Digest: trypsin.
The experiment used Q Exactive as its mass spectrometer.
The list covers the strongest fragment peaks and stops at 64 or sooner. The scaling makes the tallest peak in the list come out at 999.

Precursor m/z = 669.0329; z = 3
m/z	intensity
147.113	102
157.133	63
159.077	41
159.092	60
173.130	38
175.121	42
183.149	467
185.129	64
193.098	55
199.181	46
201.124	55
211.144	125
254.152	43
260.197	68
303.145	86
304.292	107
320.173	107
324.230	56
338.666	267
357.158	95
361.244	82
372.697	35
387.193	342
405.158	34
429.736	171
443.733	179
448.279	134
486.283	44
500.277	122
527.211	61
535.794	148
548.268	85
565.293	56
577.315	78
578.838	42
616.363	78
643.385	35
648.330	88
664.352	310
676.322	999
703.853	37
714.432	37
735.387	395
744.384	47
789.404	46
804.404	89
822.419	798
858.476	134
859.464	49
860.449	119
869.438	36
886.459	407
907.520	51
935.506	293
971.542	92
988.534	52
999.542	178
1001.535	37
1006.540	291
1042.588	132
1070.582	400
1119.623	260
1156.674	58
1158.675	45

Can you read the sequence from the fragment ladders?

Converting the precursor at m/z 669.0329 (3+) to neutral mass gives 2004.077 Da.

Starting from water plus a proton (19.018), the y series reads from the C-terminus:
y1 147.113: +128.095 = K
y2 260.197: +113.084 = L/I
y3 361.244: +101.047 = T
y4 448.279: +87.035 = S
y5 577.315: +129.036 = E
y6 664.352: +87.037 = S
y7 735.387: +71.035 = A
y8 822.419: +87.032 = S
y9 935.506: +113.087 = L/I
y10 1006.540: +71.034 = A
y11 1119.623: +113.083 = L/I
Whole peptide (MH+) minus the last y ion: 885.46 = an unread stretch

b series | from N-terminus | start H+ (1.007):
b2 320.173: +319.166 = perhaps R + Y (order unknown)
b4 548.268: +228.095 = perhaps D + L/I, or E + V, or M + P, or N + N (order unknown)
b5 676.322: +128.054 = Q
b7 886.459: +210.137 = perhaps L/I + P (order unknown)
b8 999.542: +113.083 = L/I
b9 1070.582: +71.040 = A

These steps get as far as [319.166][228.095]Q[210.137]LALSASESTLK, leaving the gaps open. L = Leu or Ile.

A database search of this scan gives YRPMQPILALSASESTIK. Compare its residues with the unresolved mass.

319.166: YR, 319.164 by calculation
228.095: PM, 228.093 by calculation
210.137: PI, 210.137 by calculation
Peptide mass: 2004.071 Da (calculated).

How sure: 99%
What each peak is: 147.113 is y1, 260.197 is y2, 361.244 is y3, 448.279 is y4, 577.315 is y5, 664.352 is y6, 735.387 is y7, 822.419 is y8, 935.506 is y9, 1006.540 is y10, 1119.623 is y11, 320.173 is b2, 548.268 is b4, 676.322 is b5, 338.666 is b5++, 387.193 is b6++, 886.459 is b7, 443.733 is b7++, 999.542 is b8, 500.277 is b8++, 1070.582 is b9, 535.794 is b9++, 804.404 is y8-H2O, 988.534 is y10-H2O, 303.145 is b2-NH3, 869.438 is b7-NH3, 648.330 is a5, 971.542 is a8, 1042.588 is a9, 157.133 is internal LA-CO, 159.077 is internal SA, 173.130 is internal LS-CO, 183.149 is internal PI-CO, 185.129 is internal LA, 201.124 is internal LS, 211.144 is internal PI, 324.230 is internal PIL, 357.158 is internal PMQ, 405.158 is internal SEST